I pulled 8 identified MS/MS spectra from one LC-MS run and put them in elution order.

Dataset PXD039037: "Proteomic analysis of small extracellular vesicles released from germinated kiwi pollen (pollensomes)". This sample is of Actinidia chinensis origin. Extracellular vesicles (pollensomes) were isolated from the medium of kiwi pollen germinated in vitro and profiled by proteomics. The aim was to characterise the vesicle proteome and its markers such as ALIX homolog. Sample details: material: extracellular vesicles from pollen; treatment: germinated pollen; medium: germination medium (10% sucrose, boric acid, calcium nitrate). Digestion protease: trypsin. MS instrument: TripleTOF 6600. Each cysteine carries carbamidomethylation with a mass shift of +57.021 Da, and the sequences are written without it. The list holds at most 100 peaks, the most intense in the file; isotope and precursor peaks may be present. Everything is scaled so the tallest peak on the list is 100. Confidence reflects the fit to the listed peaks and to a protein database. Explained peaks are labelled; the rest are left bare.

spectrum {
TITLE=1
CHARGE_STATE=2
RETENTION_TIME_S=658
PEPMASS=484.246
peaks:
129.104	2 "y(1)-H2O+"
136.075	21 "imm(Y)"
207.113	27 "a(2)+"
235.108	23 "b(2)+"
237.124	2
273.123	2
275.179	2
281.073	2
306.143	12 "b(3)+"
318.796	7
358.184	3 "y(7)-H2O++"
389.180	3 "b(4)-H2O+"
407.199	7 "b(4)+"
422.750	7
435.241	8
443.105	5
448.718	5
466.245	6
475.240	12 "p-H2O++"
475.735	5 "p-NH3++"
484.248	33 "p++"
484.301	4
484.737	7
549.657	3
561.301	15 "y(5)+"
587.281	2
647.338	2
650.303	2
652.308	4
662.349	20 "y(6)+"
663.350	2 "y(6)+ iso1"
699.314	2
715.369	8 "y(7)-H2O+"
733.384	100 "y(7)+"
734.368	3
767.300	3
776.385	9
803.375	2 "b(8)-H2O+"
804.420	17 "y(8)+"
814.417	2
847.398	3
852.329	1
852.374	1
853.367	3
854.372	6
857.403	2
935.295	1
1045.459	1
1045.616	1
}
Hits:
1. YAATSQAQK (confidence 0.99)
PTMs: none
Molecular formula: C41H66N12O15
Monoisotopic mass: 966.4771 Da
Source protein: Proteasome-associated protein (CEY00_Acc30310, A0A2R6PFE5)

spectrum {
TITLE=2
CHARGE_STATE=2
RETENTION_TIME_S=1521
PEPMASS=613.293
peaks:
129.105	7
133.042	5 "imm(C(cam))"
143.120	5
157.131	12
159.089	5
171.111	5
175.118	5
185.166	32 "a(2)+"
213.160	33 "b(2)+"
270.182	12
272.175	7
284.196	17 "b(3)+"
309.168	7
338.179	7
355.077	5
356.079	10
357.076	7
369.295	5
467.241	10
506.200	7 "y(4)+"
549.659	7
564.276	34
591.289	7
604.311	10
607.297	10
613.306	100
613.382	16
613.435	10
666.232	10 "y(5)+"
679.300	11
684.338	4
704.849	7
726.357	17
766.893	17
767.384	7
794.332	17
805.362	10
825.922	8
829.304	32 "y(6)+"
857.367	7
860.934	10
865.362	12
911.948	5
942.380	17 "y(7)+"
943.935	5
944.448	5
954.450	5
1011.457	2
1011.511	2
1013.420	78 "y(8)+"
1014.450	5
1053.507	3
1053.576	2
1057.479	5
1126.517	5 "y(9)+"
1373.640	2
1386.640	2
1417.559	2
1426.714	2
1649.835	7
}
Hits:
1. VIAIYCDEDK (confidence 0.99)
PTMs: only the fixed ones
Molecular formula: C53H84N12O19S
Monoisotopic mass: 1224.5696 Da
Source protein: Eukaryotic peptide chain release factor GTP-binding subunit ERF3A like (CEY00_Acc18579, A0A2R6QHW1)

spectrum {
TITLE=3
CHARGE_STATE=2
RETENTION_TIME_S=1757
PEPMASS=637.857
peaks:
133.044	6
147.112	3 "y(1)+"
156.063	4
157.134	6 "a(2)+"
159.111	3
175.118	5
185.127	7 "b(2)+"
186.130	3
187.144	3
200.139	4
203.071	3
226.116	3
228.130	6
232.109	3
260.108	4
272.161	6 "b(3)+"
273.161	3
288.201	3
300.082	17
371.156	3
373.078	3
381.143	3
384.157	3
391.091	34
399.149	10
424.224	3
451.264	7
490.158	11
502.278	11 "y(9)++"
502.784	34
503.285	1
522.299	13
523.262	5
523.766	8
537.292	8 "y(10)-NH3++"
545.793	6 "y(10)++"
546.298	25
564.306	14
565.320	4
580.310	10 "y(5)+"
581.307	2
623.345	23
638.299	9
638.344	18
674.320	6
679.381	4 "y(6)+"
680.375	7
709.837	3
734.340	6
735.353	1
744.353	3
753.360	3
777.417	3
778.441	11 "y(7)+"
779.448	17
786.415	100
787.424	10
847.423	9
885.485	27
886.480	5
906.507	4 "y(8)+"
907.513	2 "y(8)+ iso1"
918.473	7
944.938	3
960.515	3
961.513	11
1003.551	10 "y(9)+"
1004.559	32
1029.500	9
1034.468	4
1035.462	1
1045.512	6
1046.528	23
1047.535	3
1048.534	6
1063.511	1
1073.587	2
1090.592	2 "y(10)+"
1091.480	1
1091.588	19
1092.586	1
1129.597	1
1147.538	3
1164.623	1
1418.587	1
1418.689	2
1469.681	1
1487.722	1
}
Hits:
1. ALSPQVVQASFK (confidence 0.90)
PTMs: none
Molecular formula: C58H95N15O17
Monoisotopic mass: 1273.7030 Da

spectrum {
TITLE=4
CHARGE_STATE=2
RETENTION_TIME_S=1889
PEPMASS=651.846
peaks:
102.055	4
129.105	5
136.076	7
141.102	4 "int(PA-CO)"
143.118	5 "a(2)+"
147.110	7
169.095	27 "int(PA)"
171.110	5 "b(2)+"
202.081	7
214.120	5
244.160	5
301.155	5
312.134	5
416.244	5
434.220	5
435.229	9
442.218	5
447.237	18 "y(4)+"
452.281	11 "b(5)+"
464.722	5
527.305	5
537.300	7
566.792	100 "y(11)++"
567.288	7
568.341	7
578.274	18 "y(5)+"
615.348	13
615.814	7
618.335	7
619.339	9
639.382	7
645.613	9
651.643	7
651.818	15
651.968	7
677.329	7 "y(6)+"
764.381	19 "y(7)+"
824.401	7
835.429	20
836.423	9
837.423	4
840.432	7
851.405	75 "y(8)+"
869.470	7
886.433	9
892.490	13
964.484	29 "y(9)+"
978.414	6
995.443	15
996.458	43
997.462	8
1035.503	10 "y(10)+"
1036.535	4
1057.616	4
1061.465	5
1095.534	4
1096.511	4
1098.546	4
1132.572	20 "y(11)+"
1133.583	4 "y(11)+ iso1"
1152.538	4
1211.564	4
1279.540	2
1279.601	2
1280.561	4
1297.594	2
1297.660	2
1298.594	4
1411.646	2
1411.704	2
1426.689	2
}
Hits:
1. GIPAISSVMGSQR (confidence 0.99)
PTMs: none
Molecular formula: C54H95N17O18S
Monoisotopic mass: 1301.6762 Da
Source protein: Methyltransferase (CEY00_Acc10419, A0A2R6R5T7)

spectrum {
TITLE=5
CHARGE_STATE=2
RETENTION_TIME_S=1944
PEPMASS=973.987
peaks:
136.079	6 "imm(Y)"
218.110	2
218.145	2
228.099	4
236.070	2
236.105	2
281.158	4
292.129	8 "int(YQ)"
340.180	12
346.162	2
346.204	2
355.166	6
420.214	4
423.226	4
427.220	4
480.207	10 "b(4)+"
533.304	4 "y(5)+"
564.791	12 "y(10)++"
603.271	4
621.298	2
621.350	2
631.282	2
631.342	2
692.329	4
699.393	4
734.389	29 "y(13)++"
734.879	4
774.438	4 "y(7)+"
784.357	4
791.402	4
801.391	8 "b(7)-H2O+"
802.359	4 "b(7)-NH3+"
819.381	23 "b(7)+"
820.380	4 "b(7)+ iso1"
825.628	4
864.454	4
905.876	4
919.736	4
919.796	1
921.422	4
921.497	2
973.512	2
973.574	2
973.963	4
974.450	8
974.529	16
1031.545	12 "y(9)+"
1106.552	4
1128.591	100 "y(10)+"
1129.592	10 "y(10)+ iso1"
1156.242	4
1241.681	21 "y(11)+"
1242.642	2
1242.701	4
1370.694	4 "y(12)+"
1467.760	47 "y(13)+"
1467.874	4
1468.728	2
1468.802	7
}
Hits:
1. STYQPELPPCLQGTTVR (confidence 0.90)
PTMs: only the fixed ones
Molecular formula: C84H135N23O28S
Monoisotopic mass: 1945.9568 Da
Source protein: Pyrophosphate--fructose 6-phosphate 1-phosphotransferase subunit alpha (PFP-ALPHA, A0A2R6RM90)

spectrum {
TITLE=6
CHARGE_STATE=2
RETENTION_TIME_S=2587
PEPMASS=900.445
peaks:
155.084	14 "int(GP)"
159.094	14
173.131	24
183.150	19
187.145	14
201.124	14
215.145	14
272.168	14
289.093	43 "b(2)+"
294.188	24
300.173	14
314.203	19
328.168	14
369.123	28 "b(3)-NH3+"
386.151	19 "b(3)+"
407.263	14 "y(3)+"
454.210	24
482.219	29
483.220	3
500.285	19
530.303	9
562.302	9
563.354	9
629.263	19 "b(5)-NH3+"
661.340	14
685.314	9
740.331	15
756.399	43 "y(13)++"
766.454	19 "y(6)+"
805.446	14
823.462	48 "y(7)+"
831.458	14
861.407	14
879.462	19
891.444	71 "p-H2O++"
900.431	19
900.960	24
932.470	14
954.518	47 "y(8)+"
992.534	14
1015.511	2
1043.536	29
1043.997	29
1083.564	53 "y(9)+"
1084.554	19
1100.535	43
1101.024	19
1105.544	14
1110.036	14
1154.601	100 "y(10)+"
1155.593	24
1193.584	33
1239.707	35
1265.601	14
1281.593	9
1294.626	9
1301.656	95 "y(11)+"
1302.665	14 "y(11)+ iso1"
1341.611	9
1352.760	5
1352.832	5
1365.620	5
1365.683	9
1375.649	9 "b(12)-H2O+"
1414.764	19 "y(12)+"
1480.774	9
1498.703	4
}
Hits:
1. QCPLFAEMGPVYIFK (confidence 0.98)
PTMs: only the fixed ones
Molecular formula: C85H126N18O21S2
Monoisotopic mass: 1798.8786 Da
Source protein: BEACH domain-containing protein (CEY00_Acc14608, A0A2R6QSA9)

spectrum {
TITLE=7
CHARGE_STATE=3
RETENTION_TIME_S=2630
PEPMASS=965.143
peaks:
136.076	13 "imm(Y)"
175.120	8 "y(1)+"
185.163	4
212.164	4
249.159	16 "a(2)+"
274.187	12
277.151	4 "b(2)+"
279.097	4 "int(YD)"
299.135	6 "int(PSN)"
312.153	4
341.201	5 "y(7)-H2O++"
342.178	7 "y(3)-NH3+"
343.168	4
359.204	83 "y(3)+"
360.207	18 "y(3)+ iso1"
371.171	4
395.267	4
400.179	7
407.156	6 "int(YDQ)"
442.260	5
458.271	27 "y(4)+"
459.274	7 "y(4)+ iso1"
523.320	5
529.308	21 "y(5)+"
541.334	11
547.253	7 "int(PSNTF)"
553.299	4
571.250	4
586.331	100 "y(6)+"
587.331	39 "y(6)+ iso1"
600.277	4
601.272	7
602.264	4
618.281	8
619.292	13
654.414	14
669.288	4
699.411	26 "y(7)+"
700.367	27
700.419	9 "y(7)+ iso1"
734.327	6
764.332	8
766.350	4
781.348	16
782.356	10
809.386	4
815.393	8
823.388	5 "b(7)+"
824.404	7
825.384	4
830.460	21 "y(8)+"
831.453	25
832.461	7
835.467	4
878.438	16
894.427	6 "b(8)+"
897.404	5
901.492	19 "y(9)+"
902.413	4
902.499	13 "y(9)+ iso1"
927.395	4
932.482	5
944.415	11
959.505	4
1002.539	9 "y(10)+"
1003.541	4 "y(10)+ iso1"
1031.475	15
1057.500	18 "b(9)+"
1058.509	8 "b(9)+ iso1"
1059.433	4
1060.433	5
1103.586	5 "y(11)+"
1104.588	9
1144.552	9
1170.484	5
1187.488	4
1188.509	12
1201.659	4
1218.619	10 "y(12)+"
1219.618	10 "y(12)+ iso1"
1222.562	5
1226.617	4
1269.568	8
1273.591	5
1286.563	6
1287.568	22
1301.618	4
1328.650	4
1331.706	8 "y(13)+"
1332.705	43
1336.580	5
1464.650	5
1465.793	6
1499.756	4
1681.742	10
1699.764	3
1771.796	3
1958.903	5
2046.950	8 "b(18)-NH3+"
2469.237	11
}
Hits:
1. YIPSNTFAYYDQVLDTTAMLGAVPSR (confidence 0.99)
PTMs: none
Molecular formula: C131H197N31O41S
Monoisotopic mass: 2892.4004 Da

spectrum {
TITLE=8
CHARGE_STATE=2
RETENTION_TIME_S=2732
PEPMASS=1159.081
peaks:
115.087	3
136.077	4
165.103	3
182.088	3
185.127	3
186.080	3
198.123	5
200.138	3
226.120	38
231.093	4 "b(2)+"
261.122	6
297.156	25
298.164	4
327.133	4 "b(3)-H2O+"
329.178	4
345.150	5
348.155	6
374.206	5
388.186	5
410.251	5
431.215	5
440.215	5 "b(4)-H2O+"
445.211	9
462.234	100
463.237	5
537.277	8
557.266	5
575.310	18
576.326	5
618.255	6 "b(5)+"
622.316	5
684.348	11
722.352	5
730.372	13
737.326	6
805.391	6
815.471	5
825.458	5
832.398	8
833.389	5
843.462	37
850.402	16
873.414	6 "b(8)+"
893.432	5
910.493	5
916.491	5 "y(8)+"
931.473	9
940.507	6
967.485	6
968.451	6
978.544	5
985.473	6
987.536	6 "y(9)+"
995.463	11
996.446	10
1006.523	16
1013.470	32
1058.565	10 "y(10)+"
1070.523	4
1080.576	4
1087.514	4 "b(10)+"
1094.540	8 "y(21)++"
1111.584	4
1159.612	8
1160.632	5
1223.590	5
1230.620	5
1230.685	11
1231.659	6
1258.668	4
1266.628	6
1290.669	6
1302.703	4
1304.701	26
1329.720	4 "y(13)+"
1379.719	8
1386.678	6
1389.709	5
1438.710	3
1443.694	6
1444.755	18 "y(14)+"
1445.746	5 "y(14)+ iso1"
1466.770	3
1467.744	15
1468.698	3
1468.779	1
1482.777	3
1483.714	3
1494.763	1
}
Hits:
1. ETNLCLAADVATAAELLDIADK (confidence 0.90)
PTMs: only the fixed ones
Molecular formula: C98H165N25O37S
Monoisotopic mass: 2316.1519 Da
Source protein: Uridine 5'-monophosphate synthase (CEY00_Acc07790, A0A2R6RD45)